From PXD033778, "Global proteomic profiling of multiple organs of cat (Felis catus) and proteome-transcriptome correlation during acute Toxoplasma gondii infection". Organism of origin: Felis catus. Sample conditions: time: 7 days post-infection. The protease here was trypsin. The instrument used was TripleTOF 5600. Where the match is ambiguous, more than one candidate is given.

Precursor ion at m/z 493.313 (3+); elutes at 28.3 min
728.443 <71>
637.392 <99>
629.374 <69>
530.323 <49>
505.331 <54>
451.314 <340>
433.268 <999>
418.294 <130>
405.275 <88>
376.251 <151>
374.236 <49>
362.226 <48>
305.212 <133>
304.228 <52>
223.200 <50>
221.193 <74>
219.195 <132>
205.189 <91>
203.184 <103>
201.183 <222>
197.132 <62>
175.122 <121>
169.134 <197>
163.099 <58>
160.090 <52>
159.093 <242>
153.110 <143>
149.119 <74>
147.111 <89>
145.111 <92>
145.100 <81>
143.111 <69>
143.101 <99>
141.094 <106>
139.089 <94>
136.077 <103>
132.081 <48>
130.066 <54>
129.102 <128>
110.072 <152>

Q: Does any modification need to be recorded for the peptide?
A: Yes, modified as follows: an iTRAQ 8-plex tag on the N-terminus and an iTRAQ 8-plex tag on K7.

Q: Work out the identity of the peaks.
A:
433.268: b1
451.314: y1
159.093: immonium W
305.212: cleaved tag
637.392: y2
405.275: a1
530.323: b2

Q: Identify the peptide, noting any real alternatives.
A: [+304.2054]-QPVVLWK[+304.2054]
Match probability: 95%

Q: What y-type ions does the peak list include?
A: y1 and y2.